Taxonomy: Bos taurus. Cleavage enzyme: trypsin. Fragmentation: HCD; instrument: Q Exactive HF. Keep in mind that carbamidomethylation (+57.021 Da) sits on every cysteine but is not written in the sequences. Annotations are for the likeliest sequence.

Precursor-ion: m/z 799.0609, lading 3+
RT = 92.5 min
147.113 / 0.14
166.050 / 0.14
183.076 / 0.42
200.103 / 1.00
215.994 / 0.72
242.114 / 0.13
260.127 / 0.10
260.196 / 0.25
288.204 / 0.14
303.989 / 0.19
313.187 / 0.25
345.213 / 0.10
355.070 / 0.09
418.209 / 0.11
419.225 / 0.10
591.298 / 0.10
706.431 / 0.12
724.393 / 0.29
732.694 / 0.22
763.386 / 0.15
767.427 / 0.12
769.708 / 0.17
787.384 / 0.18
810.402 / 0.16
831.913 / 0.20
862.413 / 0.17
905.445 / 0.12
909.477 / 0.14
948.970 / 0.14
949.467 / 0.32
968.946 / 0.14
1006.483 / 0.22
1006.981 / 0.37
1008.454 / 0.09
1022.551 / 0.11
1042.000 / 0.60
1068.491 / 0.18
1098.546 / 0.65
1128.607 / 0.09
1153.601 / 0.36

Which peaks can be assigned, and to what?
ion	m/z
y1 +K	147.113
y2 +L	260.196
y5 +SDE	591.298
y7 +RD	862.413
y12(2+)	763.386
y13(2+) +H	831.913
y14(2+) +F	905.445
y15(2+) +S	948.970
y16(2+) +D	1006.483
y17(2+) +A	1042.000
y18(2+) +L	1098.546
y18(3+)	732.694
b2 +AQ	200.103
b3 +L	313.187
b18(2+)	1068.491
b2-17	183.076
y16(2+) M+1	1006.981

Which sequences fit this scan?
AQLADSFHLQQFFRDSDELK
Confidence: confident